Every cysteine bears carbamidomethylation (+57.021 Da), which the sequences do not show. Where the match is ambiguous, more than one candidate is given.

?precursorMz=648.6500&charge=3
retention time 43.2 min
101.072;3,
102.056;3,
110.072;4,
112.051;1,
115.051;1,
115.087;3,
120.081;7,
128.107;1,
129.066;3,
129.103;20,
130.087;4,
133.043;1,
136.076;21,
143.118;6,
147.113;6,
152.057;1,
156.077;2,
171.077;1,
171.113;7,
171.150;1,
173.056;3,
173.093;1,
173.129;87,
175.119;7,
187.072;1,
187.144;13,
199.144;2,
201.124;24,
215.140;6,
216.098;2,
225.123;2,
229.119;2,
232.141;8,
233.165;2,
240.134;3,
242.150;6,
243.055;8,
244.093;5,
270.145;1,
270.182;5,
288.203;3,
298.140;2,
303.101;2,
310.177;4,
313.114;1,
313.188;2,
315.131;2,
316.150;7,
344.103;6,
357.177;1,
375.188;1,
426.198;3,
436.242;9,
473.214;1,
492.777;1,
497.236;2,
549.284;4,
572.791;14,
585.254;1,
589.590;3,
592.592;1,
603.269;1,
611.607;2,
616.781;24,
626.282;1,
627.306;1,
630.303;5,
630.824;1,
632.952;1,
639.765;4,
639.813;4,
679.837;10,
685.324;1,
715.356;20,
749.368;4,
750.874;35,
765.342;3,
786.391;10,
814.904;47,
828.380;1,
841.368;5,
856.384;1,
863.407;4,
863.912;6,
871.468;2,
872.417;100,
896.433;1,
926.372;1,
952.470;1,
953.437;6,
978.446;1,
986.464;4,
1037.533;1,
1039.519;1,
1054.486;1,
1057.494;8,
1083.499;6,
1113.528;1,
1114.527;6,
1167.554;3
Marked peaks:
375.188 → y(4)
871.468 → y(8)
436.242 → y(8) 2+
572.791 → y(11) 2+ +SAD
630.303 → y(12) 2+ +D
679.837 → y(13) 2+ +V
715.356 → y(14) 2+ +A
750.874 → y(15) 2+ +A
786.391 → y(16) 2+ +A
814.904 → y(17) 2+ +G
872.417 → y(18) 2+ +D
201.124 → b(2) +SL
316.150 → b(3) +D
357.177 → y(4)-H2O
1039.519 → y(10)-H2O
863.407 → y(18)-H2O 2+
863.912 → y(18)-NH3 2+
298.140 → b(3)-H2O
426.198 → b(5)-H2O
497.236 → b(6)-H2O
173.129 → a(2)
101.072 → int(GA-CO)
129.066 → int(GA)
143.118 → int(AV-CO)
171.113 → int(AV)
173.056 → int(DG)
187.072 → int(AD)
229.119 → int(LD)
242.150 → int(AAV)
244.093 → int(DGA)
313.188 → int(AAAV)
315.131 → int(DGAA)
Proposed peptides: {"SLDGAAAVDSADRSPRPTSA": "99%"}
Modifications: none; Mass error: -3.2 ppm; Intensity explained: 62%; Bonds covered: 10 of 19; Protein: Protein 4.1 (EPB41, P11171); Protein positions: 542-561; Taxon: Homo sapiens; Neutral mass: 1942.928 Da

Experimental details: Sample source (organism): Homo sapiens. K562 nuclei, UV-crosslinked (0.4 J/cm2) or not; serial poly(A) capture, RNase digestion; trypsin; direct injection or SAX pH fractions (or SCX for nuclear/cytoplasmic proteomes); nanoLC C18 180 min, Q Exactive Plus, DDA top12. Conditions of this sample: strain: K562; material: nuclear fraction; extract: total protein; method: nanoLC-MS/MS Q Exactive Plus, data-dependent. The method of fragmentation was HCD.